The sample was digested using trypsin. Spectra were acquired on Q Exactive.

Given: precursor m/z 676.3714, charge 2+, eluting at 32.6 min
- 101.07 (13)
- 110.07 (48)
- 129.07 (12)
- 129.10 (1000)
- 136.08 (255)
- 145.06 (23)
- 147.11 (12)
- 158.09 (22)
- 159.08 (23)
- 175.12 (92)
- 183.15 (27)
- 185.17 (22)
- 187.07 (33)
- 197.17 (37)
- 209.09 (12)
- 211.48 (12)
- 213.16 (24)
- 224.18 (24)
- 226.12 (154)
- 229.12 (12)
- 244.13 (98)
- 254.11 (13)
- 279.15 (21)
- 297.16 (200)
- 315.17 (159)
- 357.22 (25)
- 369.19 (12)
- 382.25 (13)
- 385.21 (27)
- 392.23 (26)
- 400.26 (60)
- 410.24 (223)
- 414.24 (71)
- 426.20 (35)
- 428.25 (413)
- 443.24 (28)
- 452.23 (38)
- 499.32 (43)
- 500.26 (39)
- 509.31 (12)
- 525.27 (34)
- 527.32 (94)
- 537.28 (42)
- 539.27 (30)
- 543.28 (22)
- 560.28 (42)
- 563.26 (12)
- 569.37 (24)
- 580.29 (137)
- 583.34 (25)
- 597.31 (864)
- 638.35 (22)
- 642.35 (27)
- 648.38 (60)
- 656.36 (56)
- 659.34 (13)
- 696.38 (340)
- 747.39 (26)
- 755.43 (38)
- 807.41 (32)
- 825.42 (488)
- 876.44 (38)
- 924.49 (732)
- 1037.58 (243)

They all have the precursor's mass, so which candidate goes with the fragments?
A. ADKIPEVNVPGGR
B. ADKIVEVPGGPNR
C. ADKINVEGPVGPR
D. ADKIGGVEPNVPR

B; ADKIVEVPGGPNR. Matching the b and y ions to the spectrum gives 7 for A, 15 for B, 7 for C and 7 for D.

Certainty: 0.99
Matched peaks: y1+ 175.12; y4+ 443.24; y5+ 500.26; y6+ 597.31; y7+ 696.38; y8+ 825.42; y9+ 924.49; y10+ 1037.58; y11++ 583.34; b2+ 187.07; b3+ 315.17; b4+ 428.25; b5+ 527.32; b6+ 656.36; b7+ 755.43; y1-NH3+ 158.09; y3-NH3+ 369.19; y6-NH3+ 580.29; y8-H2O+ 807.41; b3-H2O+ 297.16; b4-H2O+ 410.24; b5-H2O+ 509.31; b6-H2O+ 638.35; a2+ 159.08; a4+ 400.26; a5+ 499.32; internal IV-CO 185.17; internal IV 213.16; internal VE 229.12; internal DK 244.13; internal DKI 357.22